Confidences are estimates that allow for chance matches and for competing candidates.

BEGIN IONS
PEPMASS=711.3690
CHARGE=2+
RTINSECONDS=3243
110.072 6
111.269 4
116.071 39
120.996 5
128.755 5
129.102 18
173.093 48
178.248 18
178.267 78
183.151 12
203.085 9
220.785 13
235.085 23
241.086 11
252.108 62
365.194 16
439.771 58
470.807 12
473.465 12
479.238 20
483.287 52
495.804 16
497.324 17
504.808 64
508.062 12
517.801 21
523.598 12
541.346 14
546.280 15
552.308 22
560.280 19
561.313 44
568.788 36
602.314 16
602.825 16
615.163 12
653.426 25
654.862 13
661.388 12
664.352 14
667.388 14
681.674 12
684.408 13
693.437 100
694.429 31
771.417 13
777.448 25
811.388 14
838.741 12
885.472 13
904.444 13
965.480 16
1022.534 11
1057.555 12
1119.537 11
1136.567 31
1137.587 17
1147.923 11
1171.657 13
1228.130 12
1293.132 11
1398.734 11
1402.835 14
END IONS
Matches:
  NHLNKGIGMGNIGP, 0.99
Modified residues: none
Explained intensity: 27%
Bonds covered: 9 of 13
From protein: Heterogeneous nuclear ribonucleoprotein M (HNRNPM, P52272)
Measured neutral mass: 1420.723 Da
Stretches of unproven order: N1-H2, K5-G6, G8-G10
Fragment annotation: 116.071 y1+, 173.093 y2+, 1057.555 y11+, 252.108 b2+, 365.194 b3+, 479.238 b4+, 664.352 b6+, 777.448 b7+, 1022.534 b10+, 1136.567 b11+, 568.788 b11++, 235.085 b2-NH3+, 1119.537 b11-NH3+, 560.280 b11-NH3++, 110.072 immonium H

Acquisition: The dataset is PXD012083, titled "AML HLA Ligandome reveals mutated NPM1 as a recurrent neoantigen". The sample comes from Homo sapiens. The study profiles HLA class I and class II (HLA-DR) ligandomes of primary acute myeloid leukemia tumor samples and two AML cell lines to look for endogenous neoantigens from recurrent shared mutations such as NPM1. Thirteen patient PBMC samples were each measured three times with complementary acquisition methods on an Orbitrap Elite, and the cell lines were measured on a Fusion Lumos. The sample: clinical group: acute myeloid leukemia; extract: HLA-bound peptides (immunoprecipitation). Protease digestion: not performed. Fragmentation | HCD.